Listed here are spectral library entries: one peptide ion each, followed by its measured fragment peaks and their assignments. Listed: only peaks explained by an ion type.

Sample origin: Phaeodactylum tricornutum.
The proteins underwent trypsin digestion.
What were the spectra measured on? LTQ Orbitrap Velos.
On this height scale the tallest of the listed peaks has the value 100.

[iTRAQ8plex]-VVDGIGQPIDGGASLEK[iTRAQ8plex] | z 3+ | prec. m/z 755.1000
129.066 3 int(GA)
183.149 31 int(PI-CO)
186.087 11 int(GQ)
211.144 8 int(PI)
230.076 3 int(DGG)
301.114 2 int(DGGA)
326.171 28 int(PID)
376.284 3 a(1)
383.192 6 int(PIDG)
404.278 25 b(1)
440.215 7 int(PIDGG)
451.315 26 y(1)
503.347 14 b(2)
562.345 7 y(2)-H2O
580.357 38 y(2)
618.373 20 b(3)
636.861 5 y(10)-H2O 2+
645.863 17 y(10) 2+
675.394 43 b(4)
693.441 18 y(3)
760.483 8 a(5)
780.474 31 y(4)
788.478 35 b(5)
845.500 23 b(6)
851.513 6 y(5)
908.536 10 y(6)
945.564 13 a(7)
955.540 2 b(7)-H2O
965.556 20 y(7)
973.559 100 b(7)
1062.569 5 y(8)-H2O
1080.579 40 y(8)
1183.686 4 b(9)
1193.670 4 y(9)
1272.695 2 y(10)-H2O
1290.719 17 y(10)
1298.727 3 b(10)
Estimated probability: 99%

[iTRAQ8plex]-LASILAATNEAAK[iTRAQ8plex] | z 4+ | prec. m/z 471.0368
102.055 14 immonium E
143.080 7 int(AA)
216.097 10 int(TN)
244.093 8 int(NE)
261.679 6 y(2) 2+
305.211 14 tag ion
315.129 9 int(NEA)
418.292 30 b(1)
451.314 86 y(1)
489.329 26 b(2)
495.772 7 y(7)-H2O 2+
522.351 100 y(2)
531.299 9 y(8)-H2O 2+
531.782 7 y(8)-NH3 2+
558.352 33 b(3)-H2O
576.362 49 b(3)
593.390 35 y(3)
596.844 11 y(9) 2+
644.371 7 y(10)-H2O 2+
644.870 12 y(10)-NH3 2+
671.440 13 b(4)-H2O
689.448 55 b(4)
722.429 14 y(4)
802.534 11 b(5)
836.480 7 y(5)
873.574 9 b(6)
944.599 8 b(7)
Estimated probability: 99%

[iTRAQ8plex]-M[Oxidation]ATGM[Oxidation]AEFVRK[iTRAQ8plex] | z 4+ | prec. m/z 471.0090
305.209 58 tag ion
427.281 15 y(4) 2+
451.316 34 y(1)
452.245 57 b(1)
455.010 11 p-CH4SO 4+
455.258 16 p-CH4SO 4+ 13C
466.506 62 p-H2O 4+
466.758 86 p-H2O 4+ 13C
491.801 35 y(5) 2+
523.281 23 b(2)
527.320 94 y(6) 2+
568.840 22 y(7)-CH4SO 2+
597.349 57 y(8)-CH4SO 2+
600.838 33 y(7) 2+
629.349 100 y(8) 2+
647.872 16 y(9)-CH4SO 2+
679.872 19 y(9) 2+
680.372 20 y(9) 2+ 13C
683.392 17 y(10)-CH4SO 2+
683.890 23 y(10)-CH4SO 2+ 13C
706.389 14 y(10)-H2O 2+
706.881 14 y(10)-NH3 2+
715.390 21 y(10) 2+
715.895 30 y(10) 2+ 13C
Estimated probability: 99%

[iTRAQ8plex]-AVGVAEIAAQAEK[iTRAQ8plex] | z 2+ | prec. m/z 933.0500
101.071 5 immonium Q
157.097 8 int(VG)
200.103 5 int(AQ)
228.132 4 int(GVA)
271.139 5 int(AAQ)
300.154 3 int(VAE)
305.209 20 tag ion
348.251 9 a(1)
376.246 100 b(1)
447.320 12 a(2)
451.313 30 y(1)
475.315 36 b(2)
532.336 45 b(3)
580.357 12 y(2)
603.409 11 a(4)
631.403 28 b(4)
651.395 14 y(3)
702.441 23 b(5)
762.419 4 y(4)-NH3
779.449 7 y(4)
803.487 6 a(6)
831.486 46 b(6)
850.490 10 y(5)
921.522 9 y(6)
944.566 17 b(7)
1015.604 18 b(8)
1034.609 5 y(7)
1086.642 7 b(9)
1163.652 4 y(8)
1234.698 3 y(9)
1390.793 5 y(11)
1489.838 3 y(12)
Estimated probability: 99%

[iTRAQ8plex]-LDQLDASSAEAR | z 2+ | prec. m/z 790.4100
102.055 23 immonium E
112.087 12 immonium R-NH3
158.092 25 y(1)-NH3
175.119 100 y(1)
246.156 17 y(2)
418.292 9 b(1)
533.320 14 b(2)
620.302 4 y(6)
661.385 7 b(3)
691.336 23 y(7)
806.363 7 y(8)
889.489 5 b(5)
1030.479 5 y(10)-NH3
1047.508 11 y(10)
1162.534 9 y(11)
Estimated probability: 99%